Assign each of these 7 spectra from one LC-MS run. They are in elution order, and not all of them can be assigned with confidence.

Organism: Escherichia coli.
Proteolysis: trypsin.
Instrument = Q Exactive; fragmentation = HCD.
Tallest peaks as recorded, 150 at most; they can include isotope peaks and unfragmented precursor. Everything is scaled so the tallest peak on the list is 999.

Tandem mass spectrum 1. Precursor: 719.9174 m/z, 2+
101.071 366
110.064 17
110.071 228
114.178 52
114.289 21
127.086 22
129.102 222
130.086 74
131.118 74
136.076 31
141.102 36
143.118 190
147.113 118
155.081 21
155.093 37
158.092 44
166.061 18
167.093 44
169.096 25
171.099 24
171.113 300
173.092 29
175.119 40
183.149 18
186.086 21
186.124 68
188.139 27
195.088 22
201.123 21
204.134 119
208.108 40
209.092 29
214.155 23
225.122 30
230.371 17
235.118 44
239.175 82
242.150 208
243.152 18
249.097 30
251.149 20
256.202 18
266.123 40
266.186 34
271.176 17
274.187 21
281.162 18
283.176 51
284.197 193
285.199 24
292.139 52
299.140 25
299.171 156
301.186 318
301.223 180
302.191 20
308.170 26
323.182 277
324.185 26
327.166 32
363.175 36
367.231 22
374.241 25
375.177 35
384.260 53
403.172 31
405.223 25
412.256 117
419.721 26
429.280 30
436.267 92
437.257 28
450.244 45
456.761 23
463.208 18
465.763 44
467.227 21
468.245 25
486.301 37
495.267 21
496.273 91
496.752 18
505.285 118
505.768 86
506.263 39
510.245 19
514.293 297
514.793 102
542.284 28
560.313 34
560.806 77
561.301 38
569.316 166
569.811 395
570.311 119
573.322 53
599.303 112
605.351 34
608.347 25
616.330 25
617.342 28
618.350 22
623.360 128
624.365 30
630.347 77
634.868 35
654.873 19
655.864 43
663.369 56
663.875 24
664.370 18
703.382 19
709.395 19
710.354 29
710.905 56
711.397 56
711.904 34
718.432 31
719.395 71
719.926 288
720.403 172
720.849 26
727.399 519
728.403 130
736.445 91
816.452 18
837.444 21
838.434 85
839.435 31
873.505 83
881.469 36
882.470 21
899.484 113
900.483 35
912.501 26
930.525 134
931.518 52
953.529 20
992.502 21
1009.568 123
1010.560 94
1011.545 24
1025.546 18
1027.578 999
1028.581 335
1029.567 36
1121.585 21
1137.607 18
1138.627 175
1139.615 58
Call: IGIQPGHIH[+57.0215]KPGK [uncertain, 60%] / IGIQPGHIHK[+57.0215]PGK [outside chance, 15%]
These differ only in where the modification sits.
Measured neutral mass: 1437.820 Da
Annotation, taking the likeliest candidate:
mz,ion
101.071,Q immonium
110.071,H immonium
127.086,int PG-CO
129.102,y1-H2O
130.086,y1-NH3
143.118,a2
147.113,y1
155.081,int PG
167.093,int GH-CO
171.113,b2
186.124,y2-H2O
195.088,int GH
204.134,y2
214.155,int IQ-CO
242.150,int IQ
243.152,int IQ iso1
251.149,int HI
256.202,a3
266.186,b3-H2O
283.176,y3-H2O
284.197,b3
285.199,b3 iso1
292.139,int PGH
299.171,int GIQ
301.186,y3
302.191,y3 iso1
308.170,int IH[+57.0215]
323.182,int H[+57.0215]K
324.185,int H[+57.0215]K iso1
384.260,a4
405.223,int PGHI
412.256,b4
429.280,y4
436.267,int IH[+57.0215]K
437.257,y7++
465.763,y8++
514.293,y9++
514.793,y9++ iso1
569.811,y10-NH3++
570.311,y10-NH3++ iso1
573.322,int HIH[+57.0215]K
599.303,int PGHIH[+57.0215]
623.360,y5
624.365,y5 iso1
634.868,y11++
663.369,y12++
663.875,y12++ iso1
664.370,y12++ iso2
703.382,b7
710.905,precursor-H2O++
711.397,precursor-NH3++
711.904,precursor-NH3++ iso1
727.399,int PGHIH[+57.0215]K
728.403,int PGHIH[+57.0215]K iso1
736.445,y6
873.505,y7
930.525,y8
1027.578,y9
1028.581,y9 iso1

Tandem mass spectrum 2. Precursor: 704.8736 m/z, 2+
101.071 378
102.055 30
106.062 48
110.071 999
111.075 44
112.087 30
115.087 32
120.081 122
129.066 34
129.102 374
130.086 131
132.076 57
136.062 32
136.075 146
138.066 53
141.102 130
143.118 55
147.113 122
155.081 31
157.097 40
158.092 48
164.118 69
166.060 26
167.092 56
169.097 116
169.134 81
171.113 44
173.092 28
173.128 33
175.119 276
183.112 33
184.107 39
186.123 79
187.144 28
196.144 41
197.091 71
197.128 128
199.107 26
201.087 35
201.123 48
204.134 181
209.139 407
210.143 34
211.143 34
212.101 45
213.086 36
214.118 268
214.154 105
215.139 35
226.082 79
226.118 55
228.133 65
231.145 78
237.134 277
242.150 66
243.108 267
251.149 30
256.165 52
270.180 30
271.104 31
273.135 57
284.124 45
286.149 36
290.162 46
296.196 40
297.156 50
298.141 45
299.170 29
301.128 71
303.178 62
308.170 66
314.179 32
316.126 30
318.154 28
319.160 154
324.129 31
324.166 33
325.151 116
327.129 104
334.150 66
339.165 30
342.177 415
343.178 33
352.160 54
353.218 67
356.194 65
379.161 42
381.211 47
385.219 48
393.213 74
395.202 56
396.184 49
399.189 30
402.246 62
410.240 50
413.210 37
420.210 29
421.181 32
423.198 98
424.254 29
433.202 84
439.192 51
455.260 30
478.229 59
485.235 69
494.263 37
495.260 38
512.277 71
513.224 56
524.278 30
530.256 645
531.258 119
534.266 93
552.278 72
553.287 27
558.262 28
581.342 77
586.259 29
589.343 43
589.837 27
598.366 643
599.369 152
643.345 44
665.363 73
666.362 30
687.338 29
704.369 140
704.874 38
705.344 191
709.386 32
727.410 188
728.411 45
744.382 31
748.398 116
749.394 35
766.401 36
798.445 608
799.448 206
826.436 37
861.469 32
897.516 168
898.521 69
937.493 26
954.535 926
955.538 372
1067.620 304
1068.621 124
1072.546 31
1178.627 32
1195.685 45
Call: HVDSLITIPND[+57.0215]K [favoured, 75%]
Measured neutral mass: 1407.733 Da
Annotation:
mz,ion
110.071,H immonium
111.075,H immonium iso1
129.102,y1-H2O
130.086,y1-NH3
147.113,y1
209.139,a2
210.143,a2 iso1
237.134,b2
319.160,y2
324.166,a3
334.150,b3-H2O
352.160,b3
421.181,b4-H2O
433.202,y3
439.192,b4
513.224,y4-NH3
524.278,a5
530.256,y4
531.258,y4 iso1
534.266,b5-H2O
552.278,b5
643.345,y5
665.363,b6
666.362,b6 iso1
704.874,precursor++
744.382,y6
748.398,b7-H2O
749.394,b7-H2O iso1
766.401,b7

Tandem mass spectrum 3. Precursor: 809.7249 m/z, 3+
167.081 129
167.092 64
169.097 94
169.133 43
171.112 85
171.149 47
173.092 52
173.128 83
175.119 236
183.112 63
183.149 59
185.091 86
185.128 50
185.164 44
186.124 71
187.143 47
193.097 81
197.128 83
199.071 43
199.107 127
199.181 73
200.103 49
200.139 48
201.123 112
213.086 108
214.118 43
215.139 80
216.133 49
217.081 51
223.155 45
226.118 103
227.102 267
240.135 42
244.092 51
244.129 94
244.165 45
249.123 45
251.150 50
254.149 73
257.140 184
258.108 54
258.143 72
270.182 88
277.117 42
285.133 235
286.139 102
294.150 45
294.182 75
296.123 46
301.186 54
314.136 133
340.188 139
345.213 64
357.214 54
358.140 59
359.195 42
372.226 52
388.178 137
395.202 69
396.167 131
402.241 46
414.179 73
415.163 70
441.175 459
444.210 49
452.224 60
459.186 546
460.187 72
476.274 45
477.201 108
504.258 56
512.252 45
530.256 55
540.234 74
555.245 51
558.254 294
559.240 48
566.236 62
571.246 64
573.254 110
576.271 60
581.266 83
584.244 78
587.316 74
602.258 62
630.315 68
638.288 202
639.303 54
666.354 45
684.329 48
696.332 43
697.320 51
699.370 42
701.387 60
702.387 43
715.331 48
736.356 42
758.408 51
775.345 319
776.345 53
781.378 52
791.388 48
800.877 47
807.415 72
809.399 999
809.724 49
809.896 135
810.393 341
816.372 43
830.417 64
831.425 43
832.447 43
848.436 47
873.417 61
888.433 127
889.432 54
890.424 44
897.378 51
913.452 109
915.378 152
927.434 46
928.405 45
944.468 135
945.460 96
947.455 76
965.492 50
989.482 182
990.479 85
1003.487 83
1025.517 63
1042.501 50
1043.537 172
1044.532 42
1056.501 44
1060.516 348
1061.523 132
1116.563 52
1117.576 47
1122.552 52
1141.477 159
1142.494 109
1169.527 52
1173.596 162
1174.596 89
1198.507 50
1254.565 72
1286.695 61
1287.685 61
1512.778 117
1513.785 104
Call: HFESTPDTPEIIATIHGE[+57.0215]GYR [uncertain, 55%] / HFESTPDTPEIIATIH[+57.0215]GEGYR [outside chance, 15%]
These differ only in where the modification sits.
Measured neutral mass: 2426.153 Da
Annotation, taking the likeliest candidate:
mz,ion
175.119,y1
257.140,a2
258.143,a2 iso1
285.133,b2
286.139,int STP
296.123,int TPD-H2O
314.136,int TPD
340.188,int PEI
388.178,y6++
395.202,y3
396.167,b3-H2O
414.179,b3
571.246,b10++
581.266,y4
584.244,b5-H2O
602.258,b5
638.288,y5
684.329,b12++
699.370,y12-H2O++
775.345,y6
776.345,y6 iso1
807.415,y14++
809.724,precursor+++
888.433,y7
889.432,y7 iso1
897.378,b8-H2O
913.452,y16++
915.378,b8
989.482,y8
990.479,y8 iso1
1042.501,y9-H2O
1060.516,y9
1061.523,y9 iso1
1141.477,b10
1173.596,y10
1174.596,y10 iso1
1254.565,b11
1286.695,y11
1512.778,y13
1513.785,y13 iso1

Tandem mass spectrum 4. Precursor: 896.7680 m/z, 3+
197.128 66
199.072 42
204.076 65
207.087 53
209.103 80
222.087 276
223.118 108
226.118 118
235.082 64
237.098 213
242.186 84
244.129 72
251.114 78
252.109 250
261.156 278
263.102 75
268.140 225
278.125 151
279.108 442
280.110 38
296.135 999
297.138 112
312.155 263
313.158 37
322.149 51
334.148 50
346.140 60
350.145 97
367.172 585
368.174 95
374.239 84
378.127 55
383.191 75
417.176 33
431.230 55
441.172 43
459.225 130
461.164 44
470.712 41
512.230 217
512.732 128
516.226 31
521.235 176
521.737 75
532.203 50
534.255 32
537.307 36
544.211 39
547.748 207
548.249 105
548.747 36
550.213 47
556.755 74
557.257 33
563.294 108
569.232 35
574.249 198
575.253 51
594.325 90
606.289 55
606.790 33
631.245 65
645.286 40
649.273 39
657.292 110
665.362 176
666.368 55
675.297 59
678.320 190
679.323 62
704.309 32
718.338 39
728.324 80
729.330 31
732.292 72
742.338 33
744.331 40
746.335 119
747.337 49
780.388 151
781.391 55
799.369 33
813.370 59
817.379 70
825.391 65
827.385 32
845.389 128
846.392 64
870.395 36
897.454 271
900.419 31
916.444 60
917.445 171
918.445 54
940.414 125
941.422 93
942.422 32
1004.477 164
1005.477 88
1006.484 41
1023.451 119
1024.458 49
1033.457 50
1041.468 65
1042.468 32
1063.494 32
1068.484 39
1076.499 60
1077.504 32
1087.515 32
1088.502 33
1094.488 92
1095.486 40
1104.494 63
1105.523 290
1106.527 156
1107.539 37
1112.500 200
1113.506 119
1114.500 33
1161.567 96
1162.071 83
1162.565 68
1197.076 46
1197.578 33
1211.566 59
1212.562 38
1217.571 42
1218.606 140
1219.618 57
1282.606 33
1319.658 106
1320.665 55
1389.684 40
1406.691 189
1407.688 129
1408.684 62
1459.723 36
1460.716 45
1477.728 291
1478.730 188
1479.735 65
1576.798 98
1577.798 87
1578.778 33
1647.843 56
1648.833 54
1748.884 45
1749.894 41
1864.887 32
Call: [+57.0215]-THAPVDFDTAVASTITSHDAGYINK [favoured, 65%] / TH[+57.0215]APVDFDTAVASTITSHDAGYINK [outside chance, 5%]
These differ only in where the modification sits.
Measured neutral mass: 2687.282 Da
Annotation, taking the likeliest candidate:
mz,ion
197.128,int PV
209.103,int HA
244.129,y2-NH3
261.156,y2
263.102,int DF
268.140,a2
278.125,b2-H2O
296.135,b2
297.138,b2 iso1
312.155,int PVD
313.158,int PVD iso1
367.172,b3
368.174,b3 iso1
374.239,y3
378.127,int DFD
383.191,int APVD
441.172,int TSHD
459.225,y8++
470.712,b8++
512.230,b9-H2O++
512.732,b9-H2O++ iso1
521.235,b9++
521.737,b9++ iso1
537.307,y4
547.748,b10-H2O++
548.249,b10-H2O++ iso1
548.747,b10-H2O++ iso2
556.755,b10++
557.257,b10++ iso1
563.294,b5
574.249,int PVDFD
575.253,int PVDFD iso1
594.325,y5
606.289,b11++
606.790,b11++ iso1
665.362,y6
666.368,y6 iso1
675.297,int PVDFDT
678.320,b6
679.323,b6 iso1
780.388,y7
781.391,y7 iso1
825.391,b7
900.419,y8-NH3
917.445,y8
918.445,y8 iso1
940.414,b8
941.422,b8 iso1
942.422,b8 iso2
1004.477,y9
1005.477,y9 iso1
1006.484,y9 iso2
1023.451,b9-H2O
1024.458,b9-H2O iso1
1041.468,b9
1042.468,b9 iso1
1063.494,y20++
1076.499,b21++
1087.515,y10-H2O
1088.502,y10-NH3
1094.488,b10-H2O
1095.486,b10-H2O iso1
1105.523,y10
1106.527,y10 iso1
1107.539,y10 iso2
1112.500,b10
1113.506,b10 iso1
1114.500,b10 iso2
1161.567,y22++
1162.071,y22++ iso1
1162.565,y22++ iso2
1197.076,y23++
1197.578,y23++ iso1
1211.566,b11
1212.562,b11 iso1
1218.606,y11
1219.618,y11 iso1
1282.606,b12
1319.658,y12
1320.665,y12 iso1
1406.691,y13
1407.688,y13 iso1
1408.684,y13 iso2
1459.723,y14-H2O
1460.716,y14-H2O iso1
1477.728,y14
1478.730,y14 iso1
1479.735,y14 iso2
1576.798,y15
1577.798,y15 iso1
1647.843,y16
1648.833,y16 iso1
1748.884,y17
1749.894,y17 iso1

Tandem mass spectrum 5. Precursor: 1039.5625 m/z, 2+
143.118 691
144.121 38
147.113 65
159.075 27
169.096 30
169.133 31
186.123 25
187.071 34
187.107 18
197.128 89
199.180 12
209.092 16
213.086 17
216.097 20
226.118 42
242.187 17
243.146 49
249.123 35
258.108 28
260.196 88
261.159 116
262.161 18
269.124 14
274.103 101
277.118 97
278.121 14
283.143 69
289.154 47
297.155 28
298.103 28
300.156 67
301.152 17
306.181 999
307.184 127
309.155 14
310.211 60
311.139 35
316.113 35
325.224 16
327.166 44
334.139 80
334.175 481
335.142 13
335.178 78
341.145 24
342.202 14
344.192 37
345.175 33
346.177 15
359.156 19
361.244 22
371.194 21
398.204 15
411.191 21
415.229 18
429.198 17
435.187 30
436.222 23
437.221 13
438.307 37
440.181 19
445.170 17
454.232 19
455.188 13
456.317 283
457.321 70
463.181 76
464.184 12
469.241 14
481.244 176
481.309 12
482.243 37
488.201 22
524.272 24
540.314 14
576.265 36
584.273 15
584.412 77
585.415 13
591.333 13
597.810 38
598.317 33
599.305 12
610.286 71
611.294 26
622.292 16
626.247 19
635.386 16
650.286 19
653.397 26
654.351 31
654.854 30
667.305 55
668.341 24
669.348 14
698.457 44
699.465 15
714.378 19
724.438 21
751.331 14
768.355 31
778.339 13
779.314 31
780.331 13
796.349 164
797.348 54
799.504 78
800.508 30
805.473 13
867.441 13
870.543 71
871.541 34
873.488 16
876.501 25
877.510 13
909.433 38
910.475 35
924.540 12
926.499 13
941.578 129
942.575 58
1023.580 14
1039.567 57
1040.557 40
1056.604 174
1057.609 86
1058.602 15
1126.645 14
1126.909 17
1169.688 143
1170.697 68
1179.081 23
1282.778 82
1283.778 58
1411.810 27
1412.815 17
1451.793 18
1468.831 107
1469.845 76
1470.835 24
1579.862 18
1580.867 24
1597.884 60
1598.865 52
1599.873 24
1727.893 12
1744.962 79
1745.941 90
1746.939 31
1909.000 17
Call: [+57.0215]-LYFEGELIDAATNKPVIK [favoured, 75%]
Measured neutral mass: 2077.110 Da
Annotation:
mz,ion
143.118,a1
144.121,a1 iso1
147.113,y1
159.075,int EG-CO
169.133,int PV-CO
187.071,int EG
197.128,int PV
216.097,int TN
242.187,y2-H2O
243.146,int NK
249.123,int FE-CO
258.108,int DAA
260.196,y2
277.118,int FE
278.121,int FE iso1
283.143,int YF-CO
298.103,int EGE-H2O
300.156,int GEL
306.181,a2
307.184,a2 iso1
310.211,int PVI
311.139,int YF
316.113,int EGE
325.224,int KPV
334.139,int FEG
334.175,b2
335.142,int FEG iso1
335.178,b2 iso1
342.202,int LID
344.192,int TNK
359.156,int DAAT
371.194,int IDAA
415.229,int ATNK
429.198,int EGEL
438.307,y4-H2O
440.181,int YFE
456.317,y4
457.321,y4 iso1
463.181,int FEGE
464.184,int FEGE iso1
481.244,b3
482.243,b3 iso1
584.412,y5
585.415,y5 iso1
610.286,b4
611.294,b4 iso1
667.305,b5
698.457,y6
699.465,y6 iso1
768.355,a6
778.339,b6-H2O
796.349,b6
797.348,b6 iso1
799.504,y7
800.508,y7 iso1
870.543,y8
871.541,y8 iso1
909.433,b7
941.578,y9
942.575,y9 iso1
1039.567,precursor++
1056.604,y10
1057.609,y10 iso1
1169.688,y11
1170.697,y11 iso1
1282.778,y12
1283.778,y12 iso1
1411.810,y13
1412.815,y13 iso1
1468.831,y14
1469.845,y14 iso1
1579.862,y15-H2O
1580.867,y15-H2O iso1
1597.884,y15

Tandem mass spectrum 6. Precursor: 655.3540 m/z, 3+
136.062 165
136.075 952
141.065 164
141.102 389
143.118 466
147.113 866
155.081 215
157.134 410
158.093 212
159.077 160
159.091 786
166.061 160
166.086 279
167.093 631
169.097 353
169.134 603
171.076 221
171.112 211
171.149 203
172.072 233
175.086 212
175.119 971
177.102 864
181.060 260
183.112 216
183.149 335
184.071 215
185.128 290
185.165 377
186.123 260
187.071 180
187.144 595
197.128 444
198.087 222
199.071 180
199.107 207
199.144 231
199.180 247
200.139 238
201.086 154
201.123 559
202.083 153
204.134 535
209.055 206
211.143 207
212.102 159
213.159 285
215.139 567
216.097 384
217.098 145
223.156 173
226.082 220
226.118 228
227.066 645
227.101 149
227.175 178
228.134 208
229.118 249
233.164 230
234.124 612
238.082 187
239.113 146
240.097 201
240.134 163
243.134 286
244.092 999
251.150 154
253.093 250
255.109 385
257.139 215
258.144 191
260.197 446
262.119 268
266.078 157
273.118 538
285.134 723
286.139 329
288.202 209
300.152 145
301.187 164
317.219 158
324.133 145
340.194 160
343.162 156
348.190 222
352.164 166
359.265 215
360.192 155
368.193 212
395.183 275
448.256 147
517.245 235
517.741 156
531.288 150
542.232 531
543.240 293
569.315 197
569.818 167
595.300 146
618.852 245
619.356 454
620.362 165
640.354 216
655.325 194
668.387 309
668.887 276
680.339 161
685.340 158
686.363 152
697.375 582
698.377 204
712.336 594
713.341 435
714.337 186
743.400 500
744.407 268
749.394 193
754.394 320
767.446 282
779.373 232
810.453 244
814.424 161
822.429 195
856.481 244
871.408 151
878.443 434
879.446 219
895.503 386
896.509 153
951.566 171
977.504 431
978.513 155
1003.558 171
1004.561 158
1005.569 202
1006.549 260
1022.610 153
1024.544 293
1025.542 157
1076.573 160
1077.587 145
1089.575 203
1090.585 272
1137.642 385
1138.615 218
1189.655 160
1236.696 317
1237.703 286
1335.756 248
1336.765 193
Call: DQGNTIVVIEH[+57.0215]NLDVIK [favoured, 65%] / DQGNTIVVIEHNLD[+57.0215]VIK [outside chance, 10%]
These differ only in where the modification sits.
Measured neutral mass: 1963.040 Da
Annotation, taking the likeliest candidate:
mz,ion
147.113,y1
216.097,a2
217.098,a2 iso1
226.082,b2-H2O
227.066,b2-NH3
244.092,b2
260.197,y2
273.118,a3
343.162,int NLD
359.265,y3
448.256,y7++
569.315,y9++
569.818,y9++ iso1
618.852,y10++
668.387,y11++
668.887,y11++ iso1
680.339,b12-H2O++
895.503,y7
896.509,y7 iso1
1024.544,y8
1025.542,y8 iso1
1236.696,y10
1237.703,y10 iso1
1335.756,y11
1336.765,y11 iso1

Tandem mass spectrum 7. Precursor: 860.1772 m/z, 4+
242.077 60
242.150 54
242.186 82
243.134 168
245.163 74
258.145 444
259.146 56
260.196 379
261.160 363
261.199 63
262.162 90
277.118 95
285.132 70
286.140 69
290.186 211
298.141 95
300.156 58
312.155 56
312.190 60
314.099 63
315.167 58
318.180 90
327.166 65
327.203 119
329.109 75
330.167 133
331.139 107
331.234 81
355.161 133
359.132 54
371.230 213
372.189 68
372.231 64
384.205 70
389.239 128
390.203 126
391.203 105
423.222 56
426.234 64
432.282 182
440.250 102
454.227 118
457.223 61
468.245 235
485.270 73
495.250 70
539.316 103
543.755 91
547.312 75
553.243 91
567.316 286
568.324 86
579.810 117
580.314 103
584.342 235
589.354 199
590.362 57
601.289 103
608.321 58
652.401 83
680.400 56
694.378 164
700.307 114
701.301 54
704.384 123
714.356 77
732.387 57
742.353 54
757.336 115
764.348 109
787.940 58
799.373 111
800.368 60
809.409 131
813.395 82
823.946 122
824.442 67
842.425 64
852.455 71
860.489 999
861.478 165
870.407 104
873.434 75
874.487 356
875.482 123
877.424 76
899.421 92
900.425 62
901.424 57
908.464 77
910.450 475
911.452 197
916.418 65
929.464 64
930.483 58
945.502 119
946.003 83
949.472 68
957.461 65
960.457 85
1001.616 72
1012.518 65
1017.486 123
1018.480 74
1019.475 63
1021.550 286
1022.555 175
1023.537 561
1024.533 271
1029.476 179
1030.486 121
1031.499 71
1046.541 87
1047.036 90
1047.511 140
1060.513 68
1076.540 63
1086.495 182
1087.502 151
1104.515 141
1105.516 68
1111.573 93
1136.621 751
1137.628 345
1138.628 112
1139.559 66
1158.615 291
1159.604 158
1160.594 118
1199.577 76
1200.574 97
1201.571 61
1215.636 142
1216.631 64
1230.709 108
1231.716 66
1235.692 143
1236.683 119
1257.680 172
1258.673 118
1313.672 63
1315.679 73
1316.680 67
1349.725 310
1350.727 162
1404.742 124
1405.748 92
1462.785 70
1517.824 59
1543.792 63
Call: IFETNH[+57.0215]AFSIESDSGVELFVHFGIDTVELK [favoured, 70%]
Measured neutral mass: 3436.680 Da
Annotation:
mz,ion
242.186,y2-H2O
260.196,y2
261.160,b2
261.199,y2 iso1
262.162,b2 iso1
286.140,int GVE
312.155,int SIE-H2O
318.180,int FGI
330.167,int SIE
371.230,y3-H2O
372.189,b3-H2O
372.231,y3-H2O iso1
384.205,int FVH
389.239,y3
390.203,b3
543.755,b9-H2O++
579.810,y10++
580.314,y10++ iso1
589.354,y5
590.362,y5 iso1
704.384,y6
799.373,b6
823.946,y14++
824.442,y14++ iso1
870.407,b7
874.487,y8
945.502,y17++
946.003,y17++ iso1
1017.486,b8
1021.550,y9
1022.555,y9 iso1
1046.541,y19++
1047.036,y19++ iso1
1086.495,b9-H2O
1087.502,b9-H2O iso1
1104.515,b9
1105.516,b9 iso1
1158.615,y10
1199.577,b10-H2O
1200.574,b10-NH3
1201.571,b10-NH3 iso1
1257.680,y11
1258.673,y11 iso1
1404.742,y12
1405.748,y12 iso1
1517.824,y13